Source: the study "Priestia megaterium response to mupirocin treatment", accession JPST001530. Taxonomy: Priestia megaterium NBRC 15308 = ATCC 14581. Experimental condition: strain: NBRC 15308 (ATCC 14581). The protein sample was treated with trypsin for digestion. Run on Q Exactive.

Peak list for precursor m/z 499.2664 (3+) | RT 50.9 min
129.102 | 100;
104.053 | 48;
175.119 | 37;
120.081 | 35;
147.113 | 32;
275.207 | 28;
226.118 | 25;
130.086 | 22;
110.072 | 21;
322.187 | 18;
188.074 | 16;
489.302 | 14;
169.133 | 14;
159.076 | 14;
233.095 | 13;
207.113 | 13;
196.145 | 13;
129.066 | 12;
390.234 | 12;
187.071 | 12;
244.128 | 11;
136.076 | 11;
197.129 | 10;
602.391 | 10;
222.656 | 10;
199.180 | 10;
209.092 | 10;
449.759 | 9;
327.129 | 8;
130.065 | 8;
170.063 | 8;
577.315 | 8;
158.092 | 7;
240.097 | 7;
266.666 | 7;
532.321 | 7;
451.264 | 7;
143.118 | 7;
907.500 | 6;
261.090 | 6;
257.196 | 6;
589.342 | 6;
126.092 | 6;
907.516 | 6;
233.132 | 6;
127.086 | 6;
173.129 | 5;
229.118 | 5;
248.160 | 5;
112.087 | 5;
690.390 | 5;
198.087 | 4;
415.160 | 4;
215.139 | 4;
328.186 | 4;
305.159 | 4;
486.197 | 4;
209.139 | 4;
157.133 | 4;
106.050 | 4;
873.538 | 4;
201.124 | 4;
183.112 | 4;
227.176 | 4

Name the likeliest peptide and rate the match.
MEQSFSALIVDKK
Chance of being right: 99%

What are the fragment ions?
imm M = 104.053; imm F = 120.081; y1-H2O = 129.102; y1-NH3 = 130.086; y1 = 147.113; a2 = 233.095; y2-H2O = 257.196; b2 = 261.090; y2 = 275.207; internal IVD = 328.186; y3 = 390.234; y4 = 489.302; y5 = 602.391; y8 = 873.538

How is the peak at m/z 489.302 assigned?
The signal at m/z 489.302 corresponds to y4, namely the last 4 residues (VDKK), charge 1+.

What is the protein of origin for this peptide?
Putative quinone oxidoreductase YhfP (BG04_2832, A0A0B6A888), residues 1 to 13.

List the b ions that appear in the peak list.
b2.